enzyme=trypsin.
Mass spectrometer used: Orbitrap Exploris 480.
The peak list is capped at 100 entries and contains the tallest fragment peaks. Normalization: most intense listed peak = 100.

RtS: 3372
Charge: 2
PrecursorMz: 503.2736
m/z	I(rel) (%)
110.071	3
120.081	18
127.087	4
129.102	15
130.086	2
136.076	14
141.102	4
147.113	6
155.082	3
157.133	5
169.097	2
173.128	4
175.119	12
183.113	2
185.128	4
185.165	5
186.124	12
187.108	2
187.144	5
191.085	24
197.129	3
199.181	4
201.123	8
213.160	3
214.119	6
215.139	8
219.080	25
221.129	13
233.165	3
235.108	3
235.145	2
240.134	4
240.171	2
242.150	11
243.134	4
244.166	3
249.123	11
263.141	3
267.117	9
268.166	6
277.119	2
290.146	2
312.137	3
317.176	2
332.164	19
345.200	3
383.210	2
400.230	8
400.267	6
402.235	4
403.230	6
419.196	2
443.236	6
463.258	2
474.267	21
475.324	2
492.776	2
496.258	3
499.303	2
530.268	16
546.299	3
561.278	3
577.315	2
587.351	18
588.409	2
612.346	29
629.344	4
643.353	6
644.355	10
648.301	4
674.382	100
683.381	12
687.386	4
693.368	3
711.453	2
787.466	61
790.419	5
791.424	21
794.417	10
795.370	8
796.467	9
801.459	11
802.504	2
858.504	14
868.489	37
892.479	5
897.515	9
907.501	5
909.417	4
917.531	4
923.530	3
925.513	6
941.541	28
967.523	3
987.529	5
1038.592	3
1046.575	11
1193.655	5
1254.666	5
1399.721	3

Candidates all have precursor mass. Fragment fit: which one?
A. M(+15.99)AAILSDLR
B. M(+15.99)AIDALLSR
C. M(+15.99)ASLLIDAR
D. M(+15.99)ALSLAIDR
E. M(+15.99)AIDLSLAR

Choose D, M(+15.99)ALSLAIDR.

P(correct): 99%
Matched peaks: 175.119 -> y1 +R, 290.146 -> y2 +D, 403.230 -> y3 +I, 474.267 -> y4 +A, 587.351 -> y5 +L, 674.382 -> y6 +S, 787.466 -> y7 +L, 858.504 -> y8 +A, 219.080 -> b2 +M(+15.99)A, 332.164 -> b3 +L, 419.196 -> b4 +S, 155.082 -> b2-CH4SO, 268.166 -> b3-CH4SO, 191.085 -> a2